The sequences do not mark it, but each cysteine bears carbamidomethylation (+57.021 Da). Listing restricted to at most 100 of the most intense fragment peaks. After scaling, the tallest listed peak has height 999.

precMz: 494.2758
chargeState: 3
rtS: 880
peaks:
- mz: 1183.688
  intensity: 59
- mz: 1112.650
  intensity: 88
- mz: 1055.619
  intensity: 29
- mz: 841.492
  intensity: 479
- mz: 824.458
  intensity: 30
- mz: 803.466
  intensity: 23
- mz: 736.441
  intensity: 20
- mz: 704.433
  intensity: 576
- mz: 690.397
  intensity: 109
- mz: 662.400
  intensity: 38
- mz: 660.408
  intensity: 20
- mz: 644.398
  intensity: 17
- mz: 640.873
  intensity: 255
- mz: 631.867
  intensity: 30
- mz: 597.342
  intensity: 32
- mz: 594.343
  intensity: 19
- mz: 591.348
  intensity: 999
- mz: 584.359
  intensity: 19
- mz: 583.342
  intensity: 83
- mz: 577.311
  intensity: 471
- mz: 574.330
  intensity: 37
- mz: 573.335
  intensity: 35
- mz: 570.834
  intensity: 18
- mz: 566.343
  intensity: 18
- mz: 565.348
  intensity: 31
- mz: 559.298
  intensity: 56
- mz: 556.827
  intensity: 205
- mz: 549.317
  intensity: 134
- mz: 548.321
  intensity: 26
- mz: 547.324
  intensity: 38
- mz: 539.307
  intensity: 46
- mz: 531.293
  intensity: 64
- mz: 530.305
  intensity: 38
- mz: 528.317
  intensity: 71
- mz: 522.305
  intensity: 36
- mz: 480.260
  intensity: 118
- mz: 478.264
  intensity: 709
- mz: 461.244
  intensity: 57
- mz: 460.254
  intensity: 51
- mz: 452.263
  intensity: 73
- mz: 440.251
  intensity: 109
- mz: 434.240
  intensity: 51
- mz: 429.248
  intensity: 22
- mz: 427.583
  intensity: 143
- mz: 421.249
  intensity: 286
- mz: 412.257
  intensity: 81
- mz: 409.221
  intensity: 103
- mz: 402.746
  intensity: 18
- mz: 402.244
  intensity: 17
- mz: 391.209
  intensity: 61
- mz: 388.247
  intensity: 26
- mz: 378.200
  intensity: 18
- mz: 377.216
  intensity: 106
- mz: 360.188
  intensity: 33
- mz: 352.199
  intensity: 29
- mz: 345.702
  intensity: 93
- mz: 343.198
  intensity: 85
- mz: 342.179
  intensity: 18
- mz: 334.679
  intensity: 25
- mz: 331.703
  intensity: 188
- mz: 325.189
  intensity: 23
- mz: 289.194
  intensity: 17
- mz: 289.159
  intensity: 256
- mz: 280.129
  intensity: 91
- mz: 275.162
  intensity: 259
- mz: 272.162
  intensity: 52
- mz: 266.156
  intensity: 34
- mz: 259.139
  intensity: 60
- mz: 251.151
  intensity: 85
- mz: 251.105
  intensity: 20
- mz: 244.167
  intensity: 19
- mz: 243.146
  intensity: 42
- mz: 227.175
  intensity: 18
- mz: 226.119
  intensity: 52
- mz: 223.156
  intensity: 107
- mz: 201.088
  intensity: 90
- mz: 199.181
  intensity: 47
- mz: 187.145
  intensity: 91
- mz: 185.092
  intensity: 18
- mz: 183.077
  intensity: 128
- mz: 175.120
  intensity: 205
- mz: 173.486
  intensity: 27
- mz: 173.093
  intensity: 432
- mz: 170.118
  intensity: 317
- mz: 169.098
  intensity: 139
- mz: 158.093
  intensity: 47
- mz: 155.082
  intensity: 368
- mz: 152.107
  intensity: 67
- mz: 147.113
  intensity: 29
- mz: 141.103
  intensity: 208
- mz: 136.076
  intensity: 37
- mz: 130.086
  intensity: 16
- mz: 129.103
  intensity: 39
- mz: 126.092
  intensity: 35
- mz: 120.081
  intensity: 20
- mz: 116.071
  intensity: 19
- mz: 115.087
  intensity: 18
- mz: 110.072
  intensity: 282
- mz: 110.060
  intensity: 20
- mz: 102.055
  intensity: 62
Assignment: EAPAGK(hib)HIITTTR
How sure: highly likely
Modifications: hydroxyisobutyrylation on K6; Formula: C64H109N19O21; Monoisotopic mass: 1479.8045 Da; Matched intensity: 70%; Cleavages seen: 10 of 12; Protein match: 3'(2'),5'-bisphosphate nucleotidase 1 (Bpnt1, Q9Z0S1); Organism: Mus musculus; Order taken from the database: E1-A2
Peak identities: 102.055 a1; 110.072 imm H; 141.103 internal-AP-CO; 158.093 y1-NH3; 169.098 internal-AP; 173.093 a2; 175.120 y1; 183.077 b2-H2O; 199.181 internal-II-CO; 201.088 b2; 223.156 internal-HI-CO; 226.119 internal-PAG; 227.175 internal-II; 244.167 internal-GK(hib)-CO; 251.151 internal-HI; 259.139 y2-NH3; 272.162 internal-GK(hib); 280.129 b3-H2O; 343.198 internal-AGK(hib); 352.199 internal-K(hib)H; 360.188 y3-NH3; 377.216 y3; 409.221 internal-GK(hib)H; 421.249 y7++; 427.583 y11+++; 440.251 internal-PAGK(hib); 460.254 y4-H2O; 478.264 y4; 480.260 internal-AGK(hib)H; 522.305 internal-GK(hib)HI; 528.317 y8++; 556.827 y9++; 573.335 y5-H2O; 577.311 internal-PAGK(hib)H; 583.342 y10-H2O++; 591.348 y5; 631.867 y11-H2O++; 640.873 y11++; 690.397 internal-PAGK(hib)HI; 704.433 y6; 824.458 y7-NH3; 841.492 y7; 1055.619 y8; 1112.650 y9; 1183.688 y10

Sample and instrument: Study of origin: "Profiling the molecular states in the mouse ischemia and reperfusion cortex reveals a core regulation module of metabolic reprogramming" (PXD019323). The sample was obtained from Mus musculus. Proteolysis: trypsin. Acquisition details: instrument Q Exactive Plus, fragmentation HCD.